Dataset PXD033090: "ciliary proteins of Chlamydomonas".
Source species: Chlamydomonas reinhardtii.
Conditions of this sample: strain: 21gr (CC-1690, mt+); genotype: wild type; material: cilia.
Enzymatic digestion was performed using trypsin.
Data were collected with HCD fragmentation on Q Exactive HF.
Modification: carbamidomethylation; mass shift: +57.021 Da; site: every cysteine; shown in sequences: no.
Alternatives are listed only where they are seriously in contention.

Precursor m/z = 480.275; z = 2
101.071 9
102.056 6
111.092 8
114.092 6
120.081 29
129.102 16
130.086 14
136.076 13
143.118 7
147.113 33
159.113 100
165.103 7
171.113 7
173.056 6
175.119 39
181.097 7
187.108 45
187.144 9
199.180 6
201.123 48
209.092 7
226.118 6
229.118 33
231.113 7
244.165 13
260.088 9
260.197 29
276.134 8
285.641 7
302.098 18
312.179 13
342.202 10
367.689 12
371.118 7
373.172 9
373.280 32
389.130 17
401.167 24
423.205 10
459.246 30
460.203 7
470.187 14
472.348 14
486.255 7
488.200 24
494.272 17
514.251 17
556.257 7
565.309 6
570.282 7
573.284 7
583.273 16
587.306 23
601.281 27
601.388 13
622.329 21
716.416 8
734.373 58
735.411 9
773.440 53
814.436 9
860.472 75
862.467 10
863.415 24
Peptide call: VSGDEVLIK
Match confidence: almost certain, 99%
Mods: none
Chemical formula: C42H74N10O15
Calculated mass: 958.5335 Da
Share of listed intensity explained: 48%
Bond coverage: 8 of 8
Observed mass: 958.535 Da
Cleavage: one end was not made by the enzyme
Peak assignments: 159.113 a2, 860.472 y8, 773.440 y7, 187.108 b2, 147.113 y1, 373.280 y3, 260.197 y2, 401.167 internal GDEV, 488.200 b5, 302.098 internal GDE, 389.130 internal SGDE, 129.102 y1-H2O, 130.086 y1-NH3, 470.187 b5-H2O, 472.348 y4, 601.388 y5, 342.202 internal EVL, 260.088 internal SGD, 716.416 y6, 460.203 a5, 102.056 imm E, 226.118 b3-H2O